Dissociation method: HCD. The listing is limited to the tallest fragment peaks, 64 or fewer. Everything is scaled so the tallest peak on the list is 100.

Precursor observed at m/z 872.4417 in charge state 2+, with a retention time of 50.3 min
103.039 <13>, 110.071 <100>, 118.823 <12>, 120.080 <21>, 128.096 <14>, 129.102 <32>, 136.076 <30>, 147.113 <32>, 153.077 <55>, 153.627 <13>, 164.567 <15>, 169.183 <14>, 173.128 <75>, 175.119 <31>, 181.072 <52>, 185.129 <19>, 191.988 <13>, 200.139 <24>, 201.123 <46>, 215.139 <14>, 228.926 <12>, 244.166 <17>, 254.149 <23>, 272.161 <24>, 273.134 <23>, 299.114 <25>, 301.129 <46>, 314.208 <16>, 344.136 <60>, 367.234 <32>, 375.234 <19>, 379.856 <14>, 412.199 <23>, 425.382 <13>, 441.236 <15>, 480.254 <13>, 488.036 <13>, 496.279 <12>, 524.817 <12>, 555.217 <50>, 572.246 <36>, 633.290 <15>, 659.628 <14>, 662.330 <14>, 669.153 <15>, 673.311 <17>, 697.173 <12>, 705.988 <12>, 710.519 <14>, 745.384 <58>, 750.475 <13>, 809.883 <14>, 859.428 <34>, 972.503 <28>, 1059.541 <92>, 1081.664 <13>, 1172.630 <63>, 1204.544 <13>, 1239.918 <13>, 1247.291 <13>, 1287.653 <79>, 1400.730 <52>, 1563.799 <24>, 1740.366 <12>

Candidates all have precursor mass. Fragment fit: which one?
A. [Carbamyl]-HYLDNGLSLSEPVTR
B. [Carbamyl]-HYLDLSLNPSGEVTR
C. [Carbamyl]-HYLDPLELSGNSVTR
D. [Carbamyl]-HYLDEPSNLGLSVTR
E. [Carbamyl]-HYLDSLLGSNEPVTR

Option B, [Carbamyl]-HYLDLSLNPSGEVTR. Matched b and y ion counts: 9 for A, 13 for B, 9 for C, 9 for D and 11 for E.

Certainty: confident, 99%
Identified fragments:
175.119 → y1
375.234 → y3
745.384 → y7
859.428 → y8
972.503 → y9
1059.541 → y10
1172.630 → y11
1287.653 → y12
1400.730 → y13
1563.799 → y14
181.072 → b1
344.136 → b2
572.246 → b4
153.077 → a1
173.128 → internal LS-CO
201.123 → internal LS
314.208 → internal LSL
110.071 → imm(H)
136.076 → imm(Y)